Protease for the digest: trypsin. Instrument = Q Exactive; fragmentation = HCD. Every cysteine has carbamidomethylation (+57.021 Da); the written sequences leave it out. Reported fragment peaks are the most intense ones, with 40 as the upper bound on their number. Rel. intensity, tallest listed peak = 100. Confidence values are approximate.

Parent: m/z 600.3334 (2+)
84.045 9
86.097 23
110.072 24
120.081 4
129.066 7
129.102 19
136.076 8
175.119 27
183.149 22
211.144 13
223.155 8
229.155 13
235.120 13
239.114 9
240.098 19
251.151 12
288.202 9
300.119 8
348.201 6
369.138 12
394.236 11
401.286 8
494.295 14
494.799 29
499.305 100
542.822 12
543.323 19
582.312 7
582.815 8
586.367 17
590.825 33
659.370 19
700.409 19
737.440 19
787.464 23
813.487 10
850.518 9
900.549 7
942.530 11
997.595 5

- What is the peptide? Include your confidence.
  SDPLKEEIIR 0.99

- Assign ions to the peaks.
  499.305: y8^2, 175.119: y1, 787.464: y6, 86.097: Imm-L/I, 659.370: y5, 394.236: y6^2, 84.045: Imm-E-H2O, 288.202: y2, 401.286: y3, 300.119: b3, 900.549: y7, 997.595: y8
Probable second peptide in the scan: QQELNGQILR [z=2] - 586.367: y5, 700.409: y6, 813.487: y7, 942.530: y8